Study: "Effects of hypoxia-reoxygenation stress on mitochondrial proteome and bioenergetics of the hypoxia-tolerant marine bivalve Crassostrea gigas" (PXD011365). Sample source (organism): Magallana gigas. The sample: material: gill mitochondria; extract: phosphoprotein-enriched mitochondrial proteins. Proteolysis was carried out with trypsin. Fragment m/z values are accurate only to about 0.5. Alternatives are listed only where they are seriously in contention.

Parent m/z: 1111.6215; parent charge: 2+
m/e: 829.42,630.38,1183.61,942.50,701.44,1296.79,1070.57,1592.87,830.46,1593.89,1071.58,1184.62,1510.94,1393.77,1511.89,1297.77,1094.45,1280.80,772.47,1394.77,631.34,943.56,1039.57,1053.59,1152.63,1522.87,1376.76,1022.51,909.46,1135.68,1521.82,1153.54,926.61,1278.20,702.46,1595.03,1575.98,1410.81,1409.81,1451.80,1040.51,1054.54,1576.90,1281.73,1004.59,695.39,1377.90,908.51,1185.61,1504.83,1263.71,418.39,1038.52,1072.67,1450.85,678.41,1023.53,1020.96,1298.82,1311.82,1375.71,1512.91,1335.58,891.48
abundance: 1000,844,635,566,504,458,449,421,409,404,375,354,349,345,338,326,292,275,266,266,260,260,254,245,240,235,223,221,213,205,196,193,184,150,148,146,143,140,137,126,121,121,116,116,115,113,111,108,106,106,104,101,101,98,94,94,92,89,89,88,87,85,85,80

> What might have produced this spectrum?
LGNVDNVTLLLQLGAAPDAVTK (99%)

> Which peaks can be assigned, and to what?
y4 = 418.39; y6 = 630.38; y6 M+1 = 631.34; b7-NH3 = 695.39; y7 = 701.44; y7 M+1 = 702.46; y8 = 772.47; y9 = 829.42; y9 M+1 = 830.46; b9-H2O = 908.51; b9-NH3 = 909.46; b9 = 926.61; y10 = 942.50; y10 M+1 = 943.56; b10-NH3 = 1022.51; b10-NH3 M+1 = 1023.53; b10 = 1039.57; b10 M+1 = 1040.51; y11-NH3 = 1053.59; y11-NH3 M+1 = 1054.54; y11 = 1070.57; y11 M+1 = 1071.58; b11-NH3 = 1135.68; b11 = 1152.63; b11 M+1 = 1153.54; y12 = 1183.61; y12 M+1 = 1184.62; b12-NH3 = 1263.71; b12 = 1280.80; b12 M+1 = 1281.73; y13 = 1296.79; y13 M+1 = 1297.77; b13-H2O = 1375.71; b13-NH3 = 1376.76; b13-NH3 M+1 = 1377.90; b13 = 1393.77; b13 M+1 = 1394.77; y14 = 1409.81; y14 M+1 = 1410.81; b14 = 1450.85; b15-NH3 = 1504.83; y15 = 1510.94; y15 M+1 = 1511.89; b15 = 1521.82; b16 = 1592.87; b16 M+1 = 1593.89

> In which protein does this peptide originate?
Ankyrin-2 (CGI_10019530, K1Q086), residues 508 to 529.